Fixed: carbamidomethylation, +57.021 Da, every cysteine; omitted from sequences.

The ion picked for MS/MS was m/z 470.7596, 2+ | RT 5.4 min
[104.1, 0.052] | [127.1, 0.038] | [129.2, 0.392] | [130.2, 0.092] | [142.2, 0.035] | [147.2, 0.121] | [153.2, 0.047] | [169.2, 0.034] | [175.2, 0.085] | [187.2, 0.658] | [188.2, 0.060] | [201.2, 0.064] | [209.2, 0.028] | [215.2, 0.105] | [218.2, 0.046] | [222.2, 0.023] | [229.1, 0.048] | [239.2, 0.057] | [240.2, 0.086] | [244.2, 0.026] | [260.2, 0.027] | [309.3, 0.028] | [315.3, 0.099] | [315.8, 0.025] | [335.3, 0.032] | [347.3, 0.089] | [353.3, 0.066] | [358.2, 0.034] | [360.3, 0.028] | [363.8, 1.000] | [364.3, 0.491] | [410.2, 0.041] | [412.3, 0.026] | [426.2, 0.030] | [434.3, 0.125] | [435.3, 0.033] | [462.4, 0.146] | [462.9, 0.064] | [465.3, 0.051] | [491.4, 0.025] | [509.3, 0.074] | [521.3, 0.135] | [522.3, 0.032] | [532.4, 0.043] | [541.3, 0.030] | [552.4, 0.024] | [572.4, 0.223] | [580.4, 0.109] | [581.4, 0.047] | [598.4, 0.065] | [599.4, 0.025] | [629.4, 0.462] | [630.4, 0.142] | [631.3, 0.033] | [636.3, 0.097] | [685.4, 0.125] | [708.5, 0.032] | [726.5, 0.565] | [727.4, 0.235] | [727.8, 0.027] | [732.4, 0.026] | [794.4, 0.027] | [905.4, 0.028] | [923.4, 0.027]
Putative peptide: DVPPNTVAK
ID confidence: 99%
Modifications: none; Intensity explained: 55%; Cleavages seen: 5 of 8; Protein: Proteasome subunit beta 1 (psmB1, A9A4A1); Order not shown by the fragments: D1-V2, N5-V7
Annotation: y1-H2O (129.2), y1 (147.2), a2 (187.2), b2 (215.2), y2 (218.2), y6++ (315.3), y7++ (363.8), y5 (532.4), y6 (629.4), y6 iso1 (630.4), y7-H2O (708.5), y7 (726.5), y7 iso1 (727.4), b8 (794.4)

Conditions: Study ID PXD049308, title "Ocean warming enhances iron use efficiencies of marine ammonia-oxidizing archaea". The sample was prepared from Nitrosopumilus maritimus SCM1. Mid-exponential cells; proteins extracted by modified bead-beating method, trypsin digested; LC-MS/MS on Dionex nanoLC coupled to Thermo Orbitrap Fusion. The sample: strain: SCM1; material: whole cells; medium: trace metal clean medium with 1 mM ammonia. The digesting enzyme was trypsin. Mass spectrometer: Orbitrap Fusion. Expect fragment mass errors of up to 0.5 m/z.